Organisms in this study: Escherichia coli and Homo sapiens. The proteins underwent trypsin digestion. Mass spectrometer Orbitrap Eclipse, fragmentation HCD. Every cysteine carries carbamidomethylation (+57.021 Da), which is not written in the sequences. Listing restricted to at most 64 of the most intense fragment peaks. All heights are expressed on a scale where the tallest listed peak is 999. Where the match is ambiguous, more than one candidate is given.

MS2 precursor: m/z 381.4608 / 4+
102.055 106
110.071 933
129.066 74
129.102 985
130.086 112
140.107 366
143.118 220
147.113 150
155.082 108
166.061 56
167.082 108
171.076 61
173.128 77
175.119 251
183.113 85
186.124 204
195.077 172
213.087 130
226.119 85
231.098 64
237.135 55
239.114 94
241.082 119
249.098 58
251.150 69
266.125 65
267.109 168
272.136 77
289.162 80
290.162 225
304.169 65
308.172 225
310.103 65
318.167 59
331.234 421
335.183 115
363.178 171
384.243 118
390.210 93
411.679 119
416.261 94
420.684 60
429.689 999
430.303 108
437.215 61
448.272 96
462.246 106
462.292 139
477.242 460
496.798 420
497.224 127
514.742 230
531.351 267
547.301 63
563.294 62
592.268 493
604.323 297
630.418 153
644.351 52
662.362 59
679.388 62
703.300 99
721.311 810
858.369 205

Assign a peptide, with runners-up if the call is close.
EESGKPGAHVTVK[Propionyl]K (fairly high, 90%)

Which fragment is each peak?
147.11 -> y1, 331.23 -> y2, 430.30 -> y3, 531.35 -> y4, 630.42 -> y5, 384.24 -> y6^2, 448.27 -> y8^2, 496.80 -> y9^2, 266.13 -> b5^2, 129.10 -> y1-H2O, 130.09 -> y1-NH3, 241.08 -> b2-H2O, 102.06 -> a1, 231.10 -> a2, 226.12 -> PGA internal, 308.17 -> AHV internal, 363.18 -> PGAH internal, 462.25 -> PGAHV internal, 563.29 -> PGAHVT internal, 110.07 -> H immonium

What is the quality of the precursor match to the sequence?
With a calculated m/z of 381.4611, the error comes to -0.7 ppm.